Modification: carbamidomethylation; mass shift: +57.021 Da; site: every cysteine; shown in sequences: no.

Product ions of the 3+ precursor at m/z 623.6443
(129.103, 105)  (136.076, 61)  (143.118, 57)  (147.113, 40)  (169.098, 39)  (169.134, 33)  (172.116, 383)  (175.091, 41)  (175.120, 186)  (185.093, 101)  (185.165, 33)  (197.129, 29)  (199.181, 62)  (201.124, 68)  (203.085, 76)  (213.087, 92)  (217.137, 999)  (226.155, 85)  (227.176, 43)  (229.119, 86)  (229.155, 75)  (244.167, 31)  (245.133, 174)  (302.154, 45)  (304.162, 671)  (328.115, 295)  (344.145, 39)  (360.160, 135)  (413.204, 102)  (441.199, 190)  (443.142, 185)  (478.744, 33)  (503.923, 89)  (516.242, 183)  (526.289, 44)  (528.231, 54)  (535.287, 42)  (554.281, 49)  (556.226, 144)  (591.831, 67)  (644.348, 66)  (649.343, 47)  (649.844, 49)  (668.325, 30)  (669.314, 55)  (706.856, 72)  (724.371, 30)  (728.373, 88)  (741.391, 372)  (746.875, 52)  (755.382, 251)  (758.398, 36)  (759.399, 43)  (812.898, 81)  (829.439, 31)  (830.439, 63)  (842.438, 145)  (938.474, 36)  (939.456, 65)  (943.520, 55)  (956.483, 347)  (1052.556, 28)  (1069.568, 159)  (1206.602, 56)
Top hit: MLDPDDLINTPKPDER
Certainty: very strong
PTMs: none
Elemental formula: C79H129N21O29S
Monoisotopic mass: 1867.8986 Da
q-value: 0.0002
Protein: Alpha-actinin, sarcomeric (HERILL_LOCUS9379, A0A7R8UVE2)
Order not shown by the fragments: M1-L2, P11-K12, P13-D14
Identified fragments: y1 (175.120); int DP-28 (185.093); int LI-28 (199.181); int LD-28 (201.124); int DP (213.087); a2 (217.137); int PK (226.155); int LI (227.176); int LD (229.119); b2 (245.133); y2 (304.162); int DPD (328.115); int DDL (344.145); b3 (360.160); int LDPD (441.199); int DPDD (443.142); y8^2 (478.744); y13^3 (503.923); y4 (516.242); y9^2 (535.287); int PDDLI (554.281); y10^2 (591.831); y11^2 (649.343); y11^2 M+1 (649.844); int PDDLIN (668.325); y12^2 (706.856); y6-17 (724.371); y6 (741.391); y13-17^2 (746.875); y13^2 (755.382); y14^2 (812.898); y7 (842.438); y8-18 (938.474); y8-17 (939.456); y8 (956.483); y9 (1069.568)

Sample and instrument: Recorded for this sample: material: dried whole insect powder. The digest was prepared with trypsin. The mass spectrometer was Q Exactive HF.